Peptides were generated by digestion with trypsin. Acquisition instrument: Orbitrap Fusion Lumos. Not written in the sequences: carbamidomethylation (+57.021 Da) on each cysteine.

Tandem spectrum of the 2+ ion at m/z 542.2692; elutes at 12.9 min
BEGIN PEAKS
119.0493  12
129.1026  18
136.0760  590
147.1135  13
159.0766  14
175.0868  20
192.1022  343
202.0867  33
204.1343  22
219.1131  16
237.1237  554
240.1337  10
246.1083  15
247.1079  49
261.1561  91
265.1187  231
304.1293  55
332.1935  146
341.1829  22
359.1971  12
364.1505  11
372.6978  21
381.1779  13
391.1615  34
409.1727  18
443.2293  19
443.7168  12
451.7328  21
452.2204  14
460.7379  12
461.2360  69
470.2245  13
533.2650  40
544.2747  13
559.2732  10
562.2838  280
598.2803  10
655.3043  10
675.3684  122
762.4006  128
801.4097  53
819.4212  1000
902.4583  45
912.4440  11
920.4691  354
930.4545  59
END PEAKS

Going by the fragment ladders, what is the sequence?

Precursor: m/z 542.2692; charge: 2+; neutral mass: 1082.524 Da.

The y series goes from the C-terminus, and its starting value is water plus a proton (19.018):
y1 147.1135: +128.0957 = K
y2 204.1343: +57.0208 = G
y3 261.1561: +57.0218 = G
y4 332.1935: +71.0374 = A
y5 461.2360: +129.0425 = E
y6 562.2838: +101.0478 = T
y7 675.3684: +113.0846 = L/I
y8 762.4006: +87.0322 = S
y9 819.4212: +57.0206 = G
y10 920.4691: +101.0479 = T
Final y -> MH+: 163.06 = Y

b series | from N-terminus | start H+ (1.007):
b2 265.1187: +264.1114 = a gap that could be T + Y
b4 409.1727: +144.0540 = a gap that could be G + S

With a calculated mass of 1082.524 Da, YTGSITEAGGK is the matched peptide. Caveat: nothing in these steps tells L from I.

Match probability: 99%
Fragment annotation:
ion	m/z
y1	147.1135
y2	204.1343
y3	261.1561
y4	332.1935
y5	461.2360
y6	562.2838
y7	675.3684
y8	762.4006
y9	819.4212
y10	920.4691
y10^2	460.7379
b2	265.1187
b4	409.1727
y1-H2O	129.1026
y5-H2O	443.2293
y6-H2O	544.2747
y8-H2O^2	372.6978
y9-H2O	801.4097
y10-H2O	902.4583
y10-H2O^2	451.7328
y10-NH3^2	452.2204
b2-H2O	247.1079
b3-H2O	304.1293
b4-H2O	391.1615
a2	237.1237
a4	381.1779
precursor-H2O^2	533.2650
internal TG	159.0766
internal TGS	246.1083
Imm-Y	136.0760